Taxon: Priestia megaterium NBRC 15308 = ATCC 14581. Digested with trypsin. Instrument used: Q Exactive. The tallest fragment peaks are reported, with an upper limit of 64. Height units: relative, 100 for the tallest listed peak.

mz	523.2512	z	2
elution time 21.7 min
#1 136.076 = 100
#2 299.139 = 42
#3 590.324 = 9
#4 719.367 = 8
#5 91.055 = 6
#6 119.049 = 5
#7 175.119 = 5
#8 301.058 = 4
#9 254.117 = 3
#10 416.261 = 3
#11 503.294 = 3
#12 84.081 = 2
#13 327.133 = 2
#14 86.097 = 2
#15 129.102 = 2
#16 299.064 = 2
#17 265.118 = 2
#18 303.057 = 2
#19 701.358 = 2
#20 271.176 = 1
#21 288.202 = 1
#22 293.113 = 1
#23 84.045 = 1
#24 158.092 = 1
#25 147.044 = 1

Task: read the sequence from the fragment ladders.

The neutral mass of the precursor (m/z 523.2512, 2+) is 1044.488 Da.

y ladder, read from the C-terminal end, beginning with water plus a proton (19.018):
y1 175.119: +156.101 = R
y2 288.202: +113.083 = L/I
y(n) 416.261: +128.059 = maybe Q, or A + G; order not shown
y(n) 503.294: +87.033 = S
y(n) 590.324: +87.030 = S
y(n) 719.367: +129.043 = E
Step from the final y ion to the whole peptide (MH+): 326.13 = perhaps Y + Y

These singly charged ions give only part of the sequence: [gap 326.13]ESS[gap 128.059]LR. Each L may be isoleucine.

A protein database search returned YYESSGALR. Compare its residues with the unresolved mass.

YY weighs 326.127, for the gap of 326.13.
GA weighs 128.059, for the gap of 128.059.
Whole peptide: calculated 1044.488 Da, measured 1044.488.

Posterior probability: 0.99
Labelled peaks: immonium Y = 136.076 | a2 = 299.139 | y6 = 590.324 | y7 = 719.367 | y1 = 175.119 | y4 = 416.261 | y5 = 503.294 | b2 = 327.133 | immonium L/I = 86.097 | int YE-CO = 265.118 | y7-H2O = 701.358 | y2-NH3 = 271.176 | y2 = 288.202 | int YE = 293.113 | immonium E-H2O = 84.045 | y1-NH3 = 158.092